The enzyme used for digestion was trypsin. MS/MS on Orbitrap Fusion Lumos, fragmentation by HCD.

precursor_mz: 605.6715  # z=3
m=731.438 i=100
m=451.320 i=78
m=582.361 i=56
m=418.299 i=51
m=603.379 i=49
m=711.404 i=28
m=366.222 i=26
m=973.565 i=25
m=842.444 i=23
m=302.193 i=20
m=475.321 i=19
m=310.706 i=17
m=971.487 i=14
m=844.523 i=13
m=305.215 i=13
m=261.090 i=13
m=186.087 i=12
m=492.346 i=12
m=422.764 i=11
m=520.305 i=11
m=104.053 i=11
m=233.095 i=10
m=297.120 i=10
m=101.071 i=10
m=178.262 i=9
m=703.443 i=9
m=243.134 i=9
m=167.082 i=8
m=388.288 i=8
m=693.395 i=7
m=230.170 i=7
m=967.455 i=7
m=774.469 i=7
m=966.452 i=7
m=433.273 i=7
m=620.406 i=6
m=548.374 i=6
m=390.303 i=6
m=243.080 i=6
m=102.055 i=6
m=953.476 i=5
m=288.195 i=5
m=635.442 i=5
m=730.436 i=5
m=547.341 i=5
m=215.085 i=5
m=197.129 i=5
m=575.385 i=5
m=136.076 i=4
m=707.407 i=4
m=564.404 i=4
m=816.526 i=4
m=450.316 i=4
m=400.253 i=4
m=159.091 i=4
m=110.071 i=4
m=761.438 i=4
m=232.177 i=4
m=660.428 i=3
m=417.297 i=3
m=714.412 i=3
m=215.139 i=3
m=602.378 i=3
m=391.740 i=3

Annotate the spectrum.
b4 at 731.438 | y1 at 451.320 | y2 at 582.361 | b1 at 418.299 | b3 at 603.379 | y3 at 711.404 | b6 at 973.565 | y4 at 842.444 | b2 at 475.321 | y5 at 971.487 | b5 at 844.523 | cleaved tag at 305.215 | EM internal at 261.090 | GQ internal at 186.087 | immonium M at 104.053 | EM-28 internal at 233.095 | immonium Q at 101.071 | a4 at 703.443 | IE internal at 243.134 | y3-18 at 693.395 | a1 at 390.303 | EM-18 internal at 243.080 | immonium E at 102.055 | y5-18 at 953.476 | a3 at 575.385 | a5 at 816.526 | b4-17 at 714.412 | IE-28 internal at 215.139

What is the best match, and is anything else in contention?
[+304.2071]-IGQQIEMEMK[+304.2071] (confidence 99%)

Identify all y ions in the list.
y1, y2, y3, y4 and y5.